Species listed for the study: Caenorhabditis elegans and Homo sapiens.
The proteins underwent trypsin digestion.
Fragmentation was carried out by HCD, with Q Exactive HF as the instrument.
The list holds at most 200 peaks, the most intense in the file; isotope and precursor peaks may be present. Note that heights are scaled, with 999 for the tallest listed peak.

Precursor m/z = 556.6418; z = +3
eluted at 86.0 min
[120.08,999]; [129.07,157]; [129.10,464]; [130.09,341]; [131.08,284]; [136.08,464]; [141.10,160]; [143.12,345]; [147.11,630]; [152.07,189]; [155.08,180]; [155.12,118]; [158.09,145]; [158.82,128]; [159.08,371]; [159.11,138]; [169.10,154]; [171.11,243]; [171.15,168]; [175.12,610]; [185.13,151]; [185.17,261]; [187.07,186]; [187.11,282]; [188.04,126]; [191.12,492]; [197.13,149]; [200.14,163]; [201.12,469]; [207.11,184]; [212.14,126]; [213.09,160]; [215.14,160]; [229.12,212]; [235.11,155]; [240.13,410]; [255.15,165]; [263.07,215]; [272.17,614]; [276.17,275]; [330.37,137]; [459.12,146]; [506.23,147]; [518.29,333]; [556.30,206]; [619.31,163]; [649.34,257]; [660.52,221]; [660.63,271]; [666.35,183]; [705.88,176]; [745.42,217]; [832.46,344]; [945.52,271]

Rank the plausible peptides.
ASVIGGHTLSGAVIETR (99%)

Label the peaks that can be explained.
175.12 y1
240.13 b3-H2O
159.08 b2
832.46 y8
518.29 y4
131.08 a2
276.17 y2
945.52 y9
649.34 y13²⁺
745.42 y7
705.88 y14²⁺
158.09 y1-NH3

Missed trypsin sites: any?
None.

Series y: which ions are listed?
y1, y2, y4, y7, y8, y9, y13 and y14.

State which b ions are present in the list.
b2.

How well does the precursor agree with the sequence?
The calculated m/z equals 556.6407; accordingly, the error equals +2.0 ppm.